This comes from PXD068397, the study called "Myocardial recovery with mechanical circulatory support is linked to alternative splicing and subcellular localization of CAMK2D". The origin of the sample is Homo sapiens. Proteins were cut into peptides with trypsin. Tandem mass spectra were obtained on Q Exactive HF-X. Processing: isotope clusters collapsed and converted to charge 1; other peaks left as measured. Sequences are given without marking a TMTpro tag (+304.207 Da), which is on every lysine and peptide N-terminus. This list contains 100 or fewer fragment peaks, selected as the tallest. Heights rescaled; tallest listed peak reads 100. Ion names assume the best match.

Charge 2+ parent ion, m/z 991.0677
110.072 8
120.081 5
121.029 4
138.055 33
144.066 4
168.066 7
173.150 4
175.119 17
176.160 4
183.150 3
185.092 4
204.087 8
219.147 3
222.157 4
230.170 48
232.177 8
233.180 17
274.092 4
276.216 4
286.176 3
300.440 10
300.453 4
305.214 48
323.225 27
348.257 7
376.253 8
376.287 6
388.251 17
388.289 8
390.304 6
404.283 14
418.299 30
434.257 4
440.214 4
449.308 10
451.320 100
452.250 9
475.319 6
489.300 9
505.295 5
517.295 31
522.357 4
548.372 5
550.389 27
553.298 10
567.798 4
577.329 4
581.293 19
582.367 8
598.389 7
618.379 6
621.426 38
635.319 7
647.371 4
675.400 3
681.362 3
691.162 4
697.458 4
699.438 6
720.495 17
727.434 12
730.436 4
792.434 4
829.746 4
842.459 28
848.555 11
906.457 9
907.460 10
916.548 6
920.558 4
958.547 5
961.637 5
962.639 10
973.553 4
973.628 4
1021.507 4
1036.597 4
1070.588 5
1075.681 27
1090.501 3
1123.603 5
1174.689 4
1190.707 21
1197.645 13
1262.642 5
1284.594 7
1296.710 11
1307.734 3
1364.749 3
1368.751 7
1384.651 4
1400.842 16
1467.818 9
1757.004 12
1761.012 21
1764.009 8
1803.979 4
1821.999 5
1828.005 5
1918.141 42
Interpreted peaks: y1 +K (451.320) | y2 +V (550.389) | y3 +A (621.426) | y4 +V (720.495) | y5 +Q (848.555) | y6 +L (961.637) | y7 +N (1075.681) | y8 +N[+0.9840] (1190.707) | y10 +PL (1400.842) | b1 +M[+15.9949] (452.250) | b2 +E (581.293) | b5 +PLN[+0.9840] (906.457) | b2-CH4SO (517.295) | b4-CH4SO (727.434) | b5-CH4SO (842.459) | b8-CH4SO (1197.645) | b9-CH4SO (1296.710) | a2 (553.298) | internal-PLN[+0.9840]N (440.214) | internal-PLN[+0.9840]NLQ (681.362) | tag ion (305.214) | b5 13C (907.460)
Putative peptide: M[+15.9949]EPLN[+0.9840]NLQVAVK
Est. probability: 99%
Chemical formula: C75[13C]14H151N17[15N]4O26S
Precursor error: -0.1 ppm
Residues whose order the peaks leave open: P3-L4